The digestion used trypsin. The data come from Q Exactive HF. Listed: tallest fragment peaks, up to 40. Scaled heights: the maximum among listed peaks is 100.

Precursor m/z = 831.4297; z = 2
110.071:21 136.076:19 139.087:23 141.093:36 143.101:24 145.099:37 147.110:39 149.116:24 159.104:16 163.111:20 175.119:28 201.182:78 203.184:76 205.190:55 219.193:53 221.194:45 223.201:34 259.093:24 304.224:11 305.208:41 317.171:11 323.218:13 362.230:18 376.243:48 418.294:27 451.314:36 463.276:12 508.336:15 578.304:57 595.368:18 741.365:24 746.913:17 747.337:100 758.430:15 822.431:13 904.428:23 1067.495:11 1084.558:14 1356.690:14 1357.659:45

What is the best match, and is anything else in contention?
1. (+304.21)-ASDYYYSGK(+304.21) [99%]

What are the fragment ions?
- 136.076: Imm-Y
- 305.208: cleaved tag
- 376.243: b1
- 451.314: y1
- 463.276: b2
- 508.336: y2
- 578.304: b3
- 595.368: y3
- 741.365: b4
- 758.430: y4
- 822.431: prec-H2O^2
- 904.428: b5
- 1067.495: b6
- 1084.558: y6

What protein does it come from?
C-type lectin domain-containing protein (C7M84_018271, A0A3R7LTA9), residues 138 to 146.

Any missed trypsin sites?
Zero missed sites.